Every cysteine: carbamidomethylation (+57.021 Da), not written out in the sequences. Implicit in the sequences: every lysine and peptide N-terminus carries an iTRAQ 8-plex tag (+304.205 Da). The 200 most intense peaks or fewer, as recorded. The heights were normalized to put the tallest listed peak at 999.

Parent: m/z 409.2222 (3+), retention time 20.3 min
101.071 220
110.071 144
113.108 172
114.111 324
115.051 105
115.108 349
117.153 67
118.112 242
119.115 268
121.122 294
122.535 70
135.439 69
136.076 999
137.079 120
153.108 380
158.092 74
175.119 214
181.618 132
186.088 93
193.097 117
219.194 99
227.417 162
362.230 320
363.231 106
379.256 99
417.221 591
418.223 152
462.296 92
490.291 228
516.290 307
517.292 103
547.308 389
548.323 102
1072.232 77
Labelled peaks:
y1 +R	175.12
y4 +GGQ	417.22
y5 +V	516.29
b1 +G	362.23
b2 +Q	490.29
b3 +G	547.31
y1-17	158.09
a2	462.30
int. GG	115.05
int. QG	186.09
immonium Q	101.07
immonium Y	136.08
reporter	113.11
reporter	114.11
reporter	115.11
reporter	118.11
reporter	119.12
reporter	121.12
immonium Y+i	137.08
b1+i	363.23
y4+i	418.22
y5+i	517.29
Interpretation: GQGYVGGQR
Certainty: 0.99
Modified residues: only the fixed ones
Molecular formula: C45[13C]7H84N17[15N]O16
Precursor error: -5.7 ppm
Matched intensity: 79%
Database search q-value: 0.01
Neutral mass: 1224.645 Da
Stretches of unproven order: G6-Q8

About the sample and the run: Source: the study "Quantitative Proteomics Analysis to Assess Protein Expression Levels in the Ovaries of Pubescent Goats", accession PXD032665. Source species: Capra hircus. The sample: strain: Anhui white goat; material: ovary; itraq mix: prepubertal and pubertal ovaries. Proteins were cut into peptides with trypsin. Instrument of acquisition: Q Exactive HF.